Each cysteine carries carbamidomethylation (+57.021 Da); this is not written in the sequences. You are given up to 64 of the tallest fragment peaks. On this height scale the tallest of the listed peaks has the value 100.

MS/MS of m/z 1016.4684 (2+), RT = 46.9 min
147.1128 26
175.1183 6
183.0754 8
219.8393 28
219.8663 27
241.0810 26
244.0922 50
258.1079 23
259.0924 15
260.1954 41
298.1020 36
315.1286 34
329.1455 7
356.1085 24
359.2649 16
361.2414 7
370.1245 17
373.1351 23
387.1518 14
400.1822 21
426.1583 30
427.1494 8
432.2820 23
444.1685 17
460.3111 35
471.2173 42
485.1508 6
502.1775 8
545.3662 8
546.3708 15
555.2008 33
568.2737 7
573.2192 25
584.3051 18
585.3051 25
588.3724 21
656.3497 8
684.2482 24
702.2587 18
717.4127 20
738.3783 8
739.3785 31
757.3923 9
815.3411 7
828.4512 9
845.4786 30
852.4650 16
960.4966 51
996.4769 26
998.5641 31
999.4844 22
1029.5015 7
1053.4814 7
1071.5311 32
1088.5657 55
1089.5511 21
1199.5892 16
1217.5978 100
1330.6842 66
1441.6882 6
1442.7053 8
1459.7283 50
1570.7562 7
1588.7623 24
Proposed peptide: EADQEELEQDQEQTVLK (99%)
Mods: none
Monoisotopic mass: 2030.9280 Da
Precursor mass error: -2.8 ppm
Explained intensity: 68%
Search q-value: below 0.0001
Protein match: RE73736p (spoon, Q7KVW1)
Location: 247-263
Species: Drosophila melanogaster
Observed mass: 2030.922 Da
Residues whose order the peaks leave open: E1-Q4
Fragment ions: y1 147.1128 | y2 260.1954 | y3 359.2649 | y4 460.3111 | y5 588.3724 | y6 717.4127 | y7 845.4786 | y8 960.4966 | y9 1088.5657 | y10 1217.5978 | y11 1330.6842 | y12 1459.7283 | y13 1588.7623 | b4 444.1685 | b5 573.2192 | b6 702.2587 | b7 815.3411 | y7-NH3 828.4512 | y9-NH3 1071.5311 | y10-H2O 1199.5892 | y12-NH3 1442.7053 | y13-H2O 1570.7562 | b2-H2O 183.0754 | b3-H2O 298.1020 | b4-H2O 426.1583 | b4-NH3 427.1494 | b5-H2O 555.2008 | b6-H2O 684.2482 | internal-EE-H2O 241.0810 | internal-DQ 244.0922 | internal-QE 258.1079 | internal-EE 259.0924 | internal-ADQ 315.1286 | internal-DQE 373.1351 | internal-QEE 387.1518 | internal-DQEE 502.1775

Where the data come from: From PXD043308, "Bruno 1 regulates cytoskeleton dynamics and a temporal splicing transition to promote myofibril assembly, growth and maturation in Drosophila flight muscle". Sampled organism(s): Drosophila melanogaster. Experimental condition: material: flight muscle. Protein cleavage by trypsin. How were the spectra acquired? On Q Exactive HF, using HCD.